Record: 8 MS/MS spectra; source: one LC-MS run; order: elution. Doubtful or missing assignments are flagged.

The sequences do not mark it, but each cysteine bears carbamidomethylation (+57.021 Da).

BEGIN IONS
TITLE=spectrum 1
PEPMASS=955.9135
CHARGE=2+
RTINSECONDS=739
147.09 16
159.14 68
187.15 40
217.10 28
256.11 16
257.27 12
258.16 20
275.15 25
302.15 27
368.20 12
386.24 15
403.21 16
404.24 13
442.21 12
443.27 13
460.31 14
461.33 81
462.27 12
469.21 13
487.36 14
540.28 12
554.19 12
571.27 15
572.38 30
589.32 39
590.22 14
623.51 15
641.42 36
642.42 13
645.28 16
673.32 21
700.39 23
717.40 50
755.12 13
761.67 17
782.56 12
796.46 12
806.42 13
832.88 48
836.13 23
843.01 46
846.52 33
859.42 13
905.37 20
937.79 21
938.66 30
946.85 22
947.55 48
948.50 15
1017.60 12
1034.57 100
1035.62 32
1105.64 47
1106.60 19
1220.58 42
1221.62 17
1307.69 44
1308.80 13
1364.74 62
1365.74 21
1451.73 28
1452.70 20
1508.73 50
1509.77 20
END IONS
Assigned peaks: y1 +K at 147.09, y5 at 461.33, y6 +Q at 589.32, y7 +Q at 717.40, y8 +E at 846.52, y9 +T at 947.55, y10 +S at 1034.57, y11 +A at 1105.64, y12 +D at 1220.58, y13 +S at 1307.69, y14 +G at 1364.74, y15 +S at 1451.73, y16 +G at 1508.73, y16^2 at 755.12, b2 +SV at 187.15, b3 +D at 302.15, b4 +T at 403.21, b5 +G at 460.31, b9 at 806.42, y2-H2O at 258.16, y5-H2O at 443.27, y6-NH3 at 572.38, y7-NH3 at 700.39, y10-NH3 at 1017.60, y17-H2O^2 at 796.46, b4-NH3 at 386.24, b5-H2O at 442.21, b8-H2O at 673.32, b10-H2O at 859.42, a2 at 159.14, parent-H2O^2 at 946.85, y5 13C at 462.27, y6 13C at 590.22, y9 13C at 948.50, y10 13C at 1035.62, y11 13C at 1106.60, y12 13C at 1221.62, y13 13C at 1308.80, y14 13C at 1365.74, y15 13C at 1452.70, y16 13C at 1509.77
Candidate: SVDTGSGSDASTEQQAGGQ(deam)K - toss-up, 40%; SVDTGSGSDASTEQQ(deam)AGGQK - long shot, 35%; something else - long shot, 25%

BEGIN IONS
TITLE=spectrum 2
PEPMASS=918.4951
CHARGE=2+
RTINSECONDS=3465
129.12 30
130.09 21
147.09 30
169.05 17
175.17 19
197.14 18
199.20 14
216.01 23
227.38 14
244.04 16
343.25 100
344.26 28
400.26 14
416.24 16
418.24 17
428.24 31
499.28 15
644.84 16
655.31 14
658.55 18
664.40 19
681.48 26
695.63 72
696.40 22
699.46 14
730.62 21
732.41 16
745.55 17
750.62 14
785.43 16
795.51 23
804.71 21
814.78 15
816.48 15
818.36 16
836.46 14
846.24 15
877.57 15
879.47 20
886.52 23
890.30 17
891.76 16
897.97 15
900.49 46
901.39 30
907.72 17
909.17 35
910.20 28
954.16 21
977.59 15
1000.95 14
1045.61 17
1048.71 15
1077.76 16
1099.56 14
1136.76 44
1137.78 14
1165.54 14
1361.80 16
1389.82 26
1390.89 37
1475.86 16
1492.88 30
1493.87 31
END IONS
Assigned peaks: y1 +K at 147.09, y3 +PV at 343.25, y6 +TTL at 658.55, y11 at 1136.76, y14 +PGV at 1389.82, y14^2 at 695.63, y17^2 +GPF at 846.24, b8 at 699.46, b9 +H at 836.46, b16 at 1492.88, b17^2 +P at 795.51, y1-H2O at 129.12, b5-H2O at 428.24, b9-H2O at 818.36, b15-H2O at 1361.80, b16-NH3 at 1475.86, a5 at 418.24, parent-H2O^2 at 909.17, y11 13C at 1137.78, b16 13C at 1493.87
Candidate: GSGPFPGVHANGVTTLPVK with an M+1 precursor - very likely, 95%
PTMs: none | Elemental formula: C83H131N23O24 | Theoretical neutral mass: 1833.9737 Da | Bond coverage: 8 of 18

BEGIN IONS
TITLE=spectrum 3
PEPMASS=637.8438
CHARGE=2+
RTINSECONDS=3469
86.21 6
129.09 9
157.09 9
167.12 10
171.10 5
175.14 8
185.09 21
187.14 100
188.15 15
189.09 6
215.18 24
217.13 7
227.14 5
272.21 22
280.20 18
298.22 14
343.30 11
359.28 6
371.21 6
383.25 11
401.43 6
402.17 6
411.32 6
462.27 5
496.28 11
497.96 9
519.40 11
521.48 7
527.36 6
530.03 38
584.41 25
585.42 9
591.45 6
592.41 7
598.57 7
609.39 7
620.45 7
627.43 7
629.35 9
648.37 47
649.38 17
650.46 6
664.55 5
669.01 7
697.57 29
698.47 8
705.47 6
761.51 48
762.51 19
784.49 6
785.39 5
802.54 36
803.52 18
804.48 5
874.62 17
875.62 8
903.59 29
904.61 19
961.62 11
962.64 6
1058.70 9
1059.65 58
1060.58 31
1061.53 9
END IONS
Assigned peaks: y4 at 462.27, y5 +G at 519.40, y6 +W at 705.47, y7 +P at 802.54, y8 +T at 903.59, y10 +GV at 1059.65, b2 +TI at 215.18, b3 +G at 272.21, b4 +V at 371.21, a2 at 187.14, a4 at 343.30, immonium L/I at 86.21, y7 13C at 803.52, y8 13C at 904.61, y10 13C at 1060.58
Candidate: TIGVTPWGSVEK with an M+1 precursor - very likely, 95%
PTMs: none | Elemental formula: C58H92N14O18 | Theoretical neutral mass: 1272.6714 Da | Bond coverage: 7 of 11

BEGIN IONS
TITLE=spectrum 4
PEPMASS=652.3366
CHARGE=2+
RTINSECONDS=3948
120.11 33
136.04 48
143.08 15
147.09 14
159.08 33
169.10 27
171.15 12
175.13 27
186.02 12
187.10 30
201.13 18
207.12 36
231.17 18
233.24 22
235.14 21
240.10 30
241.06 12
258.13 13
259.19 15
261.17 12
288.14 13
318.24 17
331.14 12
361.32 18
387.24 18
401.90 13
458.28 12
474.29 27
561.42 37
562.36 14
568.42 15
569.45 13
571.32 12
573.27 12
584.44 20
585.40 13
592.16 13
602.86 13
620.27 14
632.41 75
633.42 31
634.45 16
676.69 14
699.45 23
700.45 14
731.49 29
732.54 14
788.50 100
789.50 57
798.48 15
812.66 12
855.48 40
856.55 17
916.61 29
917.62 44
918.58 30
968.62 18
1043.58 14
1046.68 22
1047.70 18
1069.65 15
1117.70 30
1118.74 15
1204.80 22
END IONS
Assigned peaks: y1 +R at 175.13, y2 +W at 361.32, y3 +L at 474.29, y4 +S at 561.42, y5 +A at 632.41, y6 +V at 731.49, y7 +G at 788.50, y8 +Q(deam) at 917.62, y9 +E at 1046.68, y10 +A at 1117.70, y11 +S at 1204.80, y11^2 at 602.86, b2 +VS at 187.10, b3 +A at 258.13, b4 +E at 387.24, b6 +Q(deam)G at 573.27, b2-H2O at 169.10, b3-H2O at 240.10, y4 13C at 562.36, y5 13C at 633.42, y6 13C at 732.54, y7 13C at 789.50, y8 13C at 918.58, y9 13C at 1047.70, y10 13C at 1118.74
Candidate: VSAEQ(deam)GVASLWR - near certain, 98%
PTMs: deamidation on Q5 | Elemental formula: C57H90N16O19 | Theoretical neutral mass: 1302.6568 Da | Bond coverage: 11 of 11

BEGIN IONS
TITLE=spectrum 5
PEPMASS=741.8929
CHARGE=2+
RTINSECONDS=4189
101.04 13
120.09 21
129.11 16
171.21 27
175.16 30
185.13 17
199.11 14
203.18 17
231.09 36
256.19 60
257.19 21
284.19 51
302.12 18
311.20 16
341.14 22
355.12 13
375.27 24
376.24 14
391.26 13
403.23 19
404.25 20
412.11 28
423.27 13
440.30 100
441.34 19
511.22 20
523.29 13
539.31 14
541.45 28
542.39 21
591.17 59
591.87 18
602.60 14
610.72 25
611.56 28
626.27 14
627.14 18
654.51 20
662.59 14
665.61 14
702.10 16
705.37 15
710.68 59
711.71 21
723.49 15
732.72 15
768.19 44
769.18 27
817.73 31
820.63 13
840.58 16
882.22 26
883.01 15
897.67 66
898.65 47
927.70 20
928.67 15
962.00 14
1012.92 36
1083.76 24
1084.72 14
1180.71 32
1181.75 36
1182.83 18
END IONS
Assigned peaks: y1 +R at 175.16, y4 +PPA at 440.30, y5 +T at 541.45, y6 +L at 654.51, y8 +VS at 840.58, y9 +G at 897.67, y10 +W at 1083.76, y11 +P at 1180.71, y11^2 at 591.17, b2 +TE at 231.09, b3 +A at 302.12, y4-NH3 at 423.27, y5-H2O at 523.29, b3-H2O at 284.19, a2 at 203.18, b7-H2O or y7-H2O at 723.49, parent-H2O^2 at 732.72, y4 13C at 441.34, y9 13C at 898.65, y10 13C at 1084.72
Candidate: TEAPWGVSLTPPAR with an M+1 precursor - near certain, 99%
PTMs: none | Elemental formula: C67H104N18O20 | Theoretical neutral mass: 1480.7674 Da | Bond coverage: 9 of 13

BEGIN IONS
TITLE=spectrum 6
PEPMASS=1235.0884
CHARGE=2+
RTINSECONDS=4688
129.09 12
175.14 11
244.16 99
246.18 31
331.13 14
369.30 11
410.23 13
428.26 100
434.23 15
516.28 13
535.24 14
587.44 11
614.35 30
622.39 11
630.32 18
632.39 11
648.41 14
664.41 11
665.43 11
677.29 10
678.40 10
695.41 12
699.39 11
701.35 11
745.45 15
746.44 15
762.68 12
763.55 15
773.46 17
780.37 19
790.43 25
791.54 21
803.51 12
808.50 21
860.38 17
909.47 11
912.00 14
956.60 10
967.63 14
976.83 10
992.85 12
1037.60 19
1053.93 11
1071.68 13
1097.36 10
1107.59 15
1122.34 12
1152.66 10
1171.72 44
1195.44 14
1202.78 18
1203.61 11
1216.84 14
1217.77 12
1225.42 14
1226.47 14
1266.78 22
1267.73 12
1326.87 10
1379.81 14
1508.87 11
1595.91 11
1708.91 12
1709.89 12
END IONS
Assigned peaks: y1 +R at 175.14, y2 +A at 246.18, y7 at 803.51, y9 +AY at 1037.60, y10 +D at 1152.66, y11 +N at 1266.78, y12 +L at 1379.81, y15 +NSQ at 1708.91, b10 at 1202.78, b4-H2O at 516.28, b5-NH3 at 630.32, b9-H2O at 1071.68, b10 13C at 1203.61, y11 13C at 1267.73, y15 13C at 1709.89
Candidate: EM(ox)KELLNSQLNDAYEELADAR with an M+1 precursor - very likely, 85%; something else - long shot, 15%
PTMs: oxidation on M2 | Elemental formula: C103H166N28O40S | Theoretical neutral mass: 2467.1537 Da | Bond coverage: 8 of 20

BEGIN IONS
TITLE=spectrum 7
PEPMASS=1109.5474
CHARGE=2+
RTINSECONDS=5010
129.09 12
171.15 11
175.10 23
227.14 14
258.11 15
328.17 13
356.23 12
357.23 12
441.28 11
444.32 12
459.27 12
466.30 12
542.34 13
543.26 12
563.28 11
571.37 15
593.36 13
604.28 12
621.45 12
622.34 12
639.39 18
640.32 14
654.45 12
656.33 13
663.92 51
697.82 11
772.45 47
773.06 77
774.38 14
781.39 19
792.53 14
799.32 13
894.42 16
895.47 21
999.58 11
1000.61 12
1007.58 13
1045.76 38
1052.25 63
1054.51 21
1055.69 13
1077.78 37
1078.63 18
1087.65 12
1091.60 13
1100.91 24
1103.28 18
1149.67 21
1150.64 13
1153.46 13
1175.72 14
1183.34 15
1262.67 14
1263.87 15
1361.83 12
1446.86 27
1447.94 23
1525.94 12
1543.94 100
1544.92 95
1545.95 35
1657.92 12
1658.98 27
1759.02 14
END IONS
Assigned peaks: y1 +R at 175.10, y6 at 621.45, y7 +C at 781.39, y8 +L at 894.42, y9 +L at 1007.58, y10 +A at 1078.63, y11 +A at 1149.67, y12 +L at 1262.67, y14 +PS at 1446.86, y15 +P at 1543.94, y15^2 at 772.45, y16 +N at 1657.92, y17 +T at 1759.02, b5 at 459.27, y6-NH3 at 604.28, y15-H2O at 1525.94, b4-H2O at 328.17, b5-H2O at 441.28, b6-H2O at 542.34, b7-H2O at 656.33, y11 13C at 1150.64, y14 13C at 1447.94, y15 13C at 1544.92
Candidate: GNSSLTNPPSLAALLCNSSGTR with an M+1 precursor - near certain, 99%
PTMs: only the fixed ones | Elemental formula: C90H153N29O34S | Theoretical neutral mass: 2216.0855 Da | Bond coverage: 12 of 21

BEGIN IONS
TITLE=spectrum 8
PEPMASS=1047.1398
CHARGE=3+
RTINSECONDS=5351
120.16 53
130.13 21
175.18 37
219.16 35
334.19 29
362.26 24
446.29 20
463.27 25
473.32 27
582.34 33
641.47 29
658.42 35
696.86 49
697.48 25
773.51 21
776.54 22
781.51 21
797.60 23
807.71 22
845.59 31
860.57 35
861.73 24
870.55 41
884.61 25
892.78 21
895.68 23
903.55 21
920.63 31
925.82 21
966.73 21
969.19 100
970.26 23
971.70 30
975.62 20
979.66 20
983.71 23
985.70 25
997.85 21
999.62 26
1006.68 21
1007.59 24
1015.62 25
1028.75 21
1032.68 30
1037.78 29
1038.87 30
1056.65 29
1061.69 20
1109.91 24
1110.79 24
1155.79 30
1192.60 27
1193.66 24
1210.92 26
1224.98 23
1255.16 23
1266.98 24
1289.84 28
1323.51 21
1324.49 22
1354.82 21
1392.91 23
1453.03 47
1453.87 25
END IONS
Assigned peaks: y1 +R at 175.18, y5 at 658.42, y6 +D at 773.51, y7 +S at 860.57, y8 +D at 975.62, y9 +G at 1032.68, y10 +C at 1192.60, y23^2 at 1289.84, b2 +FW at 334.19, b3 +E at 463.27, y5-NH3 at 641.47, y9-NH3 at 1015.62, immonium F at 120.16, y7 13C at 861.73, y10 13C at 1193.66
Candidate: FWEVISDEHGIDPTGTYCGDSDLQLER - very likely, 90%
PTMs: only the fixed ones | Elemental formula: C136H199N35O49S | Theoretical neutral mass: 3138.3877 Da | Bond coverage: 10 of 26

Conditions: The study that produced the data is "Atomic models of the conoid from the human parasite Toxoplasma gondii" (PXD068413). Taxonomy: Toxoplasma gondii. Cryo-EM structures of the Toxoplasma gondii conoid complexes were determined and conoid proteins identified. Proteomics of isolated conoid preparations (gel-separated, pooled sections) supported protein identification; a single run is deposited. Peptides were generated by digestion with trypsin. What were the spectra measured on? Orbitrap Eclipse. The fragment scans are low resolution (about ±0.5 m/z).